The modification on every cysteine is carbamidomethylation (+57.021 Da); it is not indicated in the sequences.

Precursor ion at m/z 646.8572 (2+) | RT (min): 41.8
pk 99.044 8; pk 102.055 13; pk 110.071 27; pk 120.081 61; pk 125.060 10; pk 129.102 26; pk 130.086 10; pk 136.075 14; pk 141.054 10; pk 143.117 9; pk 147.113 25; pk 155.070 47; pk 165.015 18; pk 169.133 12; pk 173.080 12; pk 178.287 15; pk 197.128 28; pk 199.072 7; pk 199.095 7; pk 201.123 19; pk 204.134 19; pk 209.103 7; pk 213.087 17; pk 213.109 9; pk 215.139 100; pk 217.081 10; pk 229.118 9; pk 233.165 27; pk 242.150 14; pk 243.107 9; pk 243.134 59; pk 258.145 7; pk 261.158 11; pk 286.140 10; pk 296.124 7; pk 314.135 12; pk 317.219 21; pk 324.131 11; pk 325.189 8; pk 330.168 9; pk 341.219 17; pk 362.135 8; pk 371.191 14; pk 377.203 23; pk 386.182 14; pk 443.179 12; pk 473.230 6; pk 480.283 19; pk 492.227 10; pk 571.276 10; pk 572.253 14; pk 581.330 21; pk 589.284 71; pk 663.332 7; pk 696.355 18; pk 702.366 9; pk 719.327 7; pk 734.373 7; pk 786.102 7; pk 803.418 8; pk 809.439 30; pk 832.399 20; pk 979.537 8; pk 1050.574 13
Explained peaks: [(147.113, "y1"), (204.134, "y2"), (317.219, "y3"), (480.283, "y4"), (581.330, "y5"), (696.355, "y6"), (809.439, "y7"), (979.537, "y9"), (1050.574, "y10"), (243.134, "b2"), (371.191, "b4"), (129.102, "y1-H2O"), (130.086, "y1-NH3"), (215.139, "a2"), (242.150, "AGI internal"), (330.168, "LDT internal"), (102.055, "imm E"), (136.075, "imm Y")]
Possible identities: {"LEAGILDTYLGK": "99%"}
Chemical formula: C59H97N13O19
Monoisotopic mass: 1291.7024 Da
Error: -1.9 ppm
Explained intensity: 38%
Backbone bonds with an ion: 10 of 11
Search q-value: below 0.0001
Organism: Homo sapiens
Specificity: one end was not made by the enzyme
Order not shown by the fragments: L1-E2

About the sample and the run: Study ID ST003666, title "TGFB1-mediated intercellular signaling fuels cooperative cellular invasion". Material from Homo sapiens was analysed. The sample: material: conditioned medium; strain: leader subpopulation. The digest was prepared with trypsin. Spectra from Thermo Orbitrap Fusion Lumos Tribrid, fragmentation method HCD.